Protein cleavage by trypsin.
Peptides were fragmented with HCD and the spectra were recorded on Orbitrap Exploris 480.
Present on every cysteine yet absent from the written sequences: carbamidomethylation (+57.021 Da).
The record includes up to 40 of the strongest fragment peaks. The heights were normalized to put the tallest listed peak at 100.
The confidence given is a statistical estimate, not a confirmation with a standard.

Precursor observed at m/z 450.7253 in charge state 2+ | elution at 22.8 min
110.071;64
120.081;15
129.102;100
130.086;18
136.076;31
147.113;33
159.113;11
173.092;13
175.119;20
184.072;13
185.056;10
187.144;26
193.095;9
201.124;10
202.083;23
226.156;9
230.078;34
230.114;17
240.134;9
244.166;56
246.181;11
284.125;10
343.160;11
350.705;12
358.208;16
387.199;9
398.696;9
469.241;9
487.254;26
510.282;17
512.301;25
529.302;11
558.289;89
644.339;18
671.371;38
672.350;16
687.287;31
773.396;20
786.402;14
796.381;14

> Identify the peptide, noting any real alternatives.
NDLAENPK
Certainty: 99%

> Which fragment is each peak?
y1-H2O (129.102); y5 (558.289); y2 (244.166); y6 (671.371); b2 (230.078); y1 (147.113); y4 (487.254); a2 (202.083); y1-NH3 (130.086); y3 (358.208); y7 (786.402); b3 (343.160); y2-H2O (226.156); y4-H2O (469.241)

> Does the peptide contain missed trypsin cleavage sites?
It has none.

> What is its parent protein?
Succinyl-CoA:glutarate CoA-transferase isoform X1 (sugct, A0AC58IQY0), residues 307 to 314.

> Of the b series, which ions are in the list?
b2 and b3.